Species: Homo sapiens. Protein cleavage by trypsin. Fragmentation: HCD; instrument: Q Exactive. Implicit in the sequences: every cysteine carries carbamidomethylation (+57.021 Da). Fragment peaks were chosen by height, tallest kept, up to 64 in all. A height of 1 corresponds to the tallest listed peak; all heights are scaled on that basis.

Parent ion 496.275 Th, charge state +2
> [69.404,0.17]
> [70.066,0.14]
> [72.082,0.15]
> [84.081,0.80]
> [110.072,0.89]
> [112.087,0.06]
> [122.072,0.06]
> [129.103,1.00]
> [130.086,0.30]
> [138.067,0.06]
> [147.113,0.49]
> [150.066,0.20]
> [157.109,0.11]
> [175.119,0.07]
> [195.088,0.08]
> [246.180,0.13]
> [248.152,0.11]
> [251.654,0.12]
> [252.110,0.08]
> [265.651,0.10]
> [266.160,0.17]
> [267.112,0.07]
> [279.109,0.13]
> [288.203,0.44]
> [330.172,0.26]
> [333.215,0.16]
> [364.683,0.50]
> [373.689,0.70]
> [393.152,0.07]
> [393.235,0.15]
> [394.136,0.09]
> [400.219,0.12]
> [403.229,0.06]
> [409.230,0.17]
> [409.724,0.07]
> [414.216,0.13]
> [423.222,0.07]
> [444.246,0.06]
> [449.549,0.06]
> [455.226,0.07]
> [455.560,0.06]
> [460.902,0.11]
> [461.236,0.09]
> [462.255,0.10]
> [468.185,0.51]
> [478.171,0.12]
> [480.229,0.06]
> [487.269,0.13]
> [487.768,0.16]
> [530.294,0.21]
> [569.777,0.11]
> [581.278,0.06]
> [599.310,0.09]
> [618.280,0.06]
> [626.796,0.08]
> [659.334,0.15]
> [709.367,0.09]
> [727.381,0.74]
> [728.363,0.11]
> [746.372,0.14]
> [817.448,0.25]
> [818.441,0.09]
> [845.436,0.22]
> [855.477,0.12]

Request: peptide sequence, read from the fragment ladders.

Precursor: m/z 496.275; charge: 2+; neutral mass: 990.535 Da.

The y ions, taken from the C-terminus, build up from water plus a proton (19.018):
y1 147.113: +128.095 = K
y2 246.180: +99.067 = V
y3 333.215: +87.035 = S
y4 462.255: +129.040 = E
y5 599.310: +137.055 = H
Whole peptide (MH+) minus the last y ion: 392.23 = an open gap

b ions in order from the N-terminus, measured from a proton (1.007):
b(n) 393.235: +392.228 = an open gap
b(n) 530.294: +137.059 = H
b(n) 659.334: +129.040 = E
b(n) 746.372: +87.038 = S
b(n) 845.436: +99.064 = V
What is left from the last b ion to MH+ less water: 128.10 = K

Partial sequence: [392.228 Da]HESVK.

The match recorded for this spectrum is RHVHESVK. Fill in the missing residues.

392.228: RHV, 392.228 by calculation
Whole peptide: calculated 990.536 Da, measured 990.535.

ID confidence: 99%
Annotated peaks:
y1 147.113
y2 246.180
y3 333.215
y4 462.255
y5 599.310
b3 393.235
b4 530.294
b4^2+ 265.651
b5 659.334
b5^2+ 330.172
b6 746.372
b6^2+ 373.689
b7 845.436
b7^2+ 423.222
y1-18 129.103
y1-17 130.086
y4-18 444.246
b6-18 728.363
b6-18^2+ 364.683
b7-18^2+ 414.216
p-18^2+ 487.269
immonium V 72.082
immonium K-17 84.081
immonium H 110.072
immonium R-17 112.087
p-18^2+ 13C 487.768